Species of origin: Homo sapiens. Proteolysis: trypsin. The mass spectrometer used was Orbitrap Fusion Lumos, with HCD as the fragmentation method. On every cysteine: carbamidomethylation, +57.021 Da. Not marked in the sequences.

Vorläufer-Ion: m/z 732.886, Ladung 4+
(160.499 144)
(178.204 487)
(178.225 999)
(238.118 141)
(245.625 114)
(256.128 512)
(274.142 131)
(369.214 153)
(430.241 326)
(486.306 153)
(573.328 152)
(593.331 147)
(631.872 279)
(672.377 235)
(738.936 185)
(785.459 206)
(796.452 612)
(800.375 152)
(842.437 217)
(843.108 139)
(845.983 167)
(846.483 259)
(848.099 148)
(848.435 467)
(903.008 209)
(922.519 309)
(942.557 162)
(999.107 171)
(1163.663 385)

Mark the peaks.
y4 (430.241); y5 (672.377); y6 (785.459); y7 (922.519); y9 (1163.663); y10^2 (631.872); y12^2 (738.936); y13^2 (796.452); y14^2 (845.983); y15^2 (903.008); y21^3 (848.099); b3 (274.142); y9-H2O^2 (573.328); b3-H2O (256.128); b4-H2O (369.214); y14^2 M+1 (846.483)

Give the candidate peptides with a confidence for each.
ATTLPTDFNYNVDTLVQLHLK(+114.04)PGTR
Chance of being right: 0.99

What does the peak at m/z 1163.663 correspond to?
The peak at m/z 1163.663 is the ion y9, which here means the last 9 residues (QLHLKPGTR), charge 1+.

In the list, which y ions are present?
y4, y5, y6, y7, y9, y10, y12, y13, y14, y15 and y21.